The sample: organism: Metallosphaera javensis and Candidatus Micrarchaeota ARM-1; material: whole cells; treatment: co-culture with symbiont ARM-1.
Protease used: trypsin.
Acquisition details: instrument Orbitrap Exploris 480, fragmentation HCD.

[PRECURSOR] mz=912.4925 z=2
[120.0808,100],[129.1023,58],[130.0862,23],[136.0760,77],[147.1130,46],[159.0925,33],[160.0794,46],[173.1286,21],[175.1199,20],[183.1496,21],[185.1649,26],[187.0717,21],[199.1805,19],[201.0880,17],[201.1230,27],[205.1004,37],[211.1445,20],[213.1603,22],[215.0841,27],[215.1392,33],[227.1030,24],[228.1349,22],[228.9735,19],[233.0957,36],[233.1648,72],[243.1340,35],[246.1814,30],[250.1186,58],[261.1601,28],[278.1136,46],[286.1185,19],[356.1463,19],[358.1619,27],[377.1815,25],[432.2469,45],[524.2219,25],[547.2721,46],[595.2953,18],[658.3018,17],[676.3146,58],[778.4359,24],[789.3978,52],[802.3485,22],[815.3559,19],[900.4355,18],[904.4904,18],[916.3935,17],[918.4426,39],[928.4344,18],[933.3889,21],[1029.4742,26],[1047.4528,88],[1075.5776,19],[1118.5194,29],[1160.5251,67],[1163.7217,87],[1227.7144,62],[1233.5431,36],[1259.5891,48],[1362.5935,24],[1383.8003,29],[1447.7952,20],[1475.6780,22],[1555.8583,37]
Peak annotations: 175.1199 y1 +R; 904.4904 y8; 1227.7144 y11 +PII; 1447.7952 y13 +GY; 278.1136 b2 +NY; 377.1815 b3 +V; 1163.7217 y11-64; 1383.8003 y13-64; 676.3146 b6-18; 789.3978 b7-18; 250.1186 a2; 136.0760 Y immonium
Top candidate: NYVGYPIIAVLM(ox)LEGR (fairly high, 90%)
Modifications: oxidation on M12
Calculated monoisotopic mass: 1822.9651 Da
Explained intensity: 25%
Cleavages seen: 5 of 15
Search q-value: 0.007